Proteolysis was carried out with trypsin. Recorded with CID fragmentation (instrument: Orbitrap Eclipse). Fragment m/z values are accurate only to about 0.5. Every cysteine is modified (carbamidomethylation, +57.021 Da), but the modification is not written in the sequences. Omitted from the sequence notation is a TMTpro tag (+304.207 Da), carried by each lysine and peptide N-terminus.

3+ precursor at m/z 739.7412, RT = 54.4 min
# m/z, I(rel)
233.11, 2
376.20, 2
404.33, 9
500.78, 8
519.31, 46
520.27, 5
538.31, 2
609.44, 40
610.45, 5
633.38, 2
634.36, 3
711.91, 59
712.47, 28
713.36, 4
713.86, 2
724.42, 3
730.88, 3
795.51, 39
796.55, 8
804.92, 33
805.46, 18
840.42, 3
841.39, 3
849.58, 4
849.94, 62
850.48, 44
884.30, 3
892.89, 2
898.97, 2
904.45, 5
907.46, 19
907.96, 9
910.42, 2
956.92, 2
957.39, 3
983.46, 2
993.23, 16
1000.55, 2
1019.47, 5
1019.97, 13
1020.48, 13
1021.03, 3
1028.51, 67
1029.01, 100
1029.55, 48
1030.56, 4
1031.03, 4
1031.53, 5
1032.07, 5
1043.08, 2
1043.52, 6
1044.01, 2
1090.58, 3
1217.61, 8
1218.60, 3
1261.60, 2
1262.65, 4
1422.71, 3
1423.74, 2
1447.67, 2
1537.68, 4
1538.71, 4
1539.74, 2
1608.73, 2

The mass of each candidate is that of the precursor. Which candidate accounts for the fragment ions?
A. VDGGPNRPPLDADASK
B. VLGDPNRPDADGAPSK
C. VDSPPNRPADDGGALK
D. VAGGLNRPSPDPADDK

Option A: VDGGPNRPPLDADASK. A count of matched b and y ions gives 20 for A, 7 for B, 5 for C and 4 for D.

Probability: 0.99
Annotation: {"538.31": "y2", "609.44": "y3", "724.42": "y4", "795.51": "y5", "910.42": "y6", "1217.61": "y9", "849.94": "y14++", "907.46": "y15++", "404.33": "b1", "519.31": "b2", "633.38": "b4", "1000.55": "b7", "500.78": "b7++", "1422.71": "b11", "711.91": "b11++", "1608.73": "b13", "804.92": "b13++", "840.42": "b14++", "520.27": "b2 M+1", "610.45": "y3 M+1", "796.55": "y5 M+1", "1218.60": "y9 M+1", "1423.74": "b11 M+1"}